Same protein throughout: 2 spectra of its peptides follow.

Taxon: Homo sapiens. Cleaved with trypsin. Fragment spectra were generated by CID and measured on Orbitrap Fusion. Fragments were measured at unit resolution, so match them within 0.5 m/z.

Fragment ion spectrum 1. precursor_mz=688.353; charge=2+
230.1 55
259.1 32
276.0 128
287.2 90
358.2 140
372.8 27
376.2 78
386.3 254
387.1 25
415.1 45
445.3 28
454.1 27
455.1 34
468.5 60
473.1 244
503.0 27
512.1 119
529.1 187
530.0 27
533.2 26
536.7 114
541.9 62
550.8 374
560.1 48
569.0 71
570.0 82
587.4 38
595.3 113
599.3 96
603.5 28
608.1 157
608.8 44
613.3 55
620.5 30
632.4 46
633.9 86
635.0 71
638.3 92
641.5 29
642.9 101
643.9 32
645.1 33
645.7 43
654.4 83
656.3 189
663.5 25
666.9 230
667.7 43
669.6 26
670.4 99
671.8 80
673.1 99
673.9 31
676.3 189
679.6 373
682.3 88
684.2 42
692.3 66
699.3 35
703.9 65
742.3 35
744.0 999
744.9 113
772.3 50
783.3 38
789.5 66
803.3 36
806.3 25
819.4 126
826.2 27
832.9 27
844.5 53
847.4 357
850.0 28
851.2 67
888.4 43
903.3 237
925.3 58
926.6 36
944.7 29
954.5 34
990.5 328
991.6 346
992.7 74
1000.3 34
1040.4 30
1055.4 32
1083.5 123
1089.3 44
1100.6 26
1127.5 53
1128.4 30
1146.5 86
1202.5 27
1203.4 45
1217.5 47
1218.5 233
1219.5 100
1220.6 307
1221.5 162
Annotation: [(276.0, "y2"), (529.1, "y4"), (692.3, "y5"), (806.3, "y6"), (903.3, "y7"), (990.5, "y8"), (1089.3, "y9"), (287.2, "b1"), (386.3, "b2"), (473.1, "b3"), (570.0, "b4"), (684.2, "b5"), (847.4, "b6"), (1100.6, "b8"), (550.8, "b8 2+"), (599.3, "b9 2+"), (415.1, "y3-NH3"), (512.1, "y4-NH3"), (1083.5, "b8-NH3"), (259.1, "a1"), (358.2, "a2"), (445.3, "a3"), (656.3, "a5"), (819.4, "a6"), (679.6, "prec-H2O 2+"), (530.0, "y4 isotope")]
Ranked matches:
1) (+229.16)-GVSPNYPRPC(+57.02) | very strong, 99%

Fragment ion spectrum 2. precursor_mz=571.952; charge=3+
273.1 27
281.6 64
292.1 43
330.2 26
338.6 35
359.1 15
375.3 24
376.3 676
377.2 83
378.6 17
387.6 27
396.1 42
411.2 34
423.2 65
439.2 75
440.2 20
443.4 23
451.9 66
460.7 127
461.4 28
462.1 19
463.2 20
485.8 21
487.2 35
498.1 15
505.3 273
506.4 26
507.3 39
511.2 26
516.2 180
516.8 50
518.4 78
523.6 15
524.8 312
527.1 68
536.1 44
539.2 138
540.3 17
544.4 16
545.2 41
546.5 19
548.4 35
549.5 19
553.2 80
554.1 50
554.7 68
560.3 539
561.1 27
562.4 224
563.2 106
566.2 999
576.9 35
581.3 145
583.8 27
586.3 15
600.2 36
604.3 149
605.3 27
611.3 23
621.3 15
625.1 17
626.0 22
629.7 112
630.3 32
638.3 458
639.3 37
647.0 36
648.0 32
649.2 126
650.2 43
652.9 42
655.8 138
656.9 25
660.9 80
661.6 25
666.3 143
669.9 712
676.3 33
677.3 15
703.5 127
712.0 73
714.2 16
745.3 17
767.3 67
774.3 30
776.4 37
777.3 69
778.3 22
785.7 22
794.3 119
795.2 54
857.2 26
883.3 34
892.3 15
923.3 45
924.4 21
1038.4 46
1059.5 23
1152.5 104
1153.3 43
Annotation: [(376.3, "y1"), (562.4, "y2"), (676.3, "y3"), (460.7, "y5 2+"), (524.8, "y6 2+"), (581.3, "y7 2+"), (638.3, "y8 2+"), (712.0, "y9 2+"), (292.1, "b3"), (439.2, "b4"), (553.2, "b5"), (666.3, "b6"), (794.3, "b7"), (923.3, "b8"), (1038.4, "b9"), (1152.5, "b10"), (669.9, "b11 2+"), (774.3, "y4-NH3"), (566.2, "prec-H2O 3+"), (377.2, "y1 isotope"), (440.2, "b4 isotope"), (563.2, "y2 isotope"), (677.3, "y3 isotope"), (795.2, "b7 isotope"), (924.4, "b8 isotope"), (1153.3, "b10 isotope")]
Ranked matches:
1) SGFFNLQEDNWK(+229.16) | very strong, 99%

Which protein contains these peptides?
Laminin subunit alpha-2 (LAMA2, P24043).